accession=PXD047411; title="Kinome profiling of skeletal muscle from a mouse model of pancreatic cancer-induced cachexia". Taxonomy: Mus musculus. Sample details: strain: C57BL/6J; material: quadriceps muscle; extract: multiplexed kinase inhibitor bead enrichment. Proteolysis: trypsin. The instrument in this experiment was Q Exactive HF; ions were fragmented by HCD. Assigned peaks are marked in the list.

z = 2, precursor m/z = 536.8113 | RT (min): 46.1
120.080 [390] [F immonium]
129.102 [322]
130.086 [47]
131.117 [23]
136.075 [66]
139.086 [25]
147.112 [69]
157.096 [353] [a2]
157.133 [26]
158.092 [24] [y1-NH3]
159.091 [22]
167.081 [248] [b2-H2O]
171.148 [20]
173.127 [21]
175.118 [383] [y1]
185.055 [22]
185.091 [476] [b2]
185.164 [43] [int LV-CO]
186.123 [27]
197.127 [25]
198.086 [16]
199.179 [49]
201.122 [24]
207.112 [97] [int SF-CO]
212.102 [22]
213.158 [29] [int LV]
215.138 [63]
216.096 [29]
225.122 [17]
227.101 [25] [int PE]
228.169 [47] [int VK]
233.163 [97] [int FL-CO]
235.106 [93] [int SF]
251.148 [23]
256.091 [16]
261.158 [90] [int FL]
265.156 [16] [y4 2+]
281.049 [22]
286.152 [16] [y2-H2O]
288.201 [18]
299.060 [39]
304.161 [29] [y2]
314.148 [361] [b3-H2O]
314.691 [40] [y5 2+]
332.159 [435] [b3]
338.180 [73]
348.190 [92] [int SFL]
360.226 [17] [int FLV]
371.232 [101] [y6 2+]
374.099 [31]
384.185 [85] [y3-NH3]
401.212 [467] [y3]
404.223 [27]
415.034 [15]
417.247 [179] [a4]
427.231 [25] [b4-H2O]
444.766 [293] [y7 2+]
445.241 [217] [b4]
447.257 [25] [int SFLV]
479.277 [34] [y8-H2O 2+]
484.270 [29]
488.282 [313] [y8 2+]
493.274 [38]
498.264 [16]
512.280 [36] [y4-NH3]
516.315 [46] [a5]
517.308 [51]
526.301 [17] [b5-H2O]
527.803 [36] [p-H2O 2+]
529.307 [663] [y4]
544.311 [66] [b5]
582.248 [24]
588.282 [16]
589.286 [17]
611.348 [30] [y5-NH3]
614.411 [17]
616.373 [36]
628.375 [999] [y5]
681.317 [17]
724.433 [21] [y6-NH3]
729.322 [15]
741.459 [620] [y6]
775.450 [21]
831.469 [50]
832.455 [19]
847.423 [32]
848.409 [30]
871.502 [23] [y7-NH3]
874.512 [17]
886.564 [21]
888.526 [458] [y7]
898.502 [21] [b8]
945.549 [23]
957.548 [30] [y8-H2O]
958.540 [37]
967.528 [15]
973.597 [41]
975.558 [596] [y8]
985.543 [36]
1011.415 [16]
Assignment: PSFLVKPER [99%]
Modified residues: none | Calculated mass: 1071.6077 Da | Error: +0.3 ppm | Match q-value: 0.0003 | Protein: Titin (Ttn, A2ASS6) | Residues: 6218-6226 | Taxon: Mus musculus | Peptide ends: one end was not made by the enzyme | Order not fixed by the main ion series: none